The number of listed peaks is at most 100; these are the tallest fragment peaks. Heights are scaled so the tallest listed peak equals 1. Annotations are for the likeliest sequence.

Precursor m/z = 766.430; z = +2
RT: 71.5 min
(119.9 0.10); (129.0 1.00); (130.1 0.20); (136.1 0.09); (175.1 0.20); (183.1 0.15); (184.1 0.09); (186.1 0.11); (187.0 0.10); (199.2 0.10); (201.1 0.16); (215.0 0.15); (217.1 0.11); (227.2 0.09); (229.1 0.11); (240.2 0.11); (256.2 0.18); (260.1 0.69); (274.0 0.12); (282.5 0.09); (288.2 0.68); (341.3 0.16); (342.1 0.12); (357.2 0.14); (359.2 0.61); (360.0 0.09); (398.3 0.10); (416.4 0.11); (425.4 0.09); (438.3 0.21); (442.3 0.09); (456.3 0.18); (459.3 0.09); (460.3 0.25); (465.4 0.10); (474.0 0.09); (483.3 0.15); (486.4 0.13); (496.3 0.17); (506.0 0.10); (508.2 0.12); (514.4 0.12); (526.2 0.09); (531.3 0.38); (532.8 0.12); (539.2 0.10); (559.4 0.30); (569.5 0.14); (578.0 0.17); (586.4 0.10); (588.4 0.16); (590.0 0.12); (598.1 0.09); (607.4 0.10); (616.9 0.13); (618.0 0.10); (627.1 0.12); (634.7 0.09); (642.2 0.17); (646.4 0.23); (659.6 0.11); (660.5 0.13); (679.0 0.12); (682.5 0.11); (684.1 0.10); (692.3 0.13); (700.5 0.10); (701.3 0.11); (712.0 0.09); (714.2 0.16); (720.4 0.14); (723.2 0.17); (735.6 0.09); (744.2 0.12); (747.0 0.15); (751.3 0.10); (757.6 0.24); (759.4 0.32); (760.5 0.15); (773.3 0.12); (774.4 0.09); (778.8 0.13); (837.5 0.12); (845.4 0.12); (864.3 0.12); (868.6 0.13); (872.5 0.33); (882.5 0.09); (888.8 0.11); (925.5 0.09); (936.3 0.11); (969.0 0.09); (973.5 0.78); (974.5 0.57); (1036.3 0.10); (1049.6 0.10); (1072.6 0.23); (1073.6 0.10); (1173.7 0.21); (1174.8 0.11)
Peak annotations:
- y1 +R, 175.1
- y2 +L, 288.2
- y4 +QD, 531.3
- y5 +D, 646.4
- y6 +L, 759.4
- y7 +I, 872.5
- y8 +T, 973.5
- y9 +V, 1072.6
- y10 +T, 1173.7
- b2 +MK, 260.1
- b3 +V, 359.2
- b4 +T, 460.3
- b5 +V, 559.4
- b6 +T, 660.5
- b3-H2O, 341.3
- b4-H2O, 442.3
- b8-H2O, 868.6
- prec-H2O++, 757.6
- b3 M+1, 360.0
- y6 M+1, 760.5
- y8 M+1, 974.5
- y9 M+1, 1073.6
- y10 M+1, 1174.8
Peptide: MKVTVTILDQDLR
Reliability: firm, 99%
Lower-ranked matches: none in contention
Modifications: none
Chemical formula: C66H118N18O21S
Theoretical neutral mass: 1530.8440 Da
Cleavages seen: 10 of 12
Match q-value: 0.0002
Order taken from the database: M1-K2, Q10-D11

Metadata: Species in the dataset: Rhizobium sp. Leaf68 and Sphingomonas sp. Leaf257. Proteolytic enzyme: trypsin. Instrument = Orbitrap Fusion; fragmentation = HCD. Fragments were measured at unit resolution, so match them within 0.5 m/z.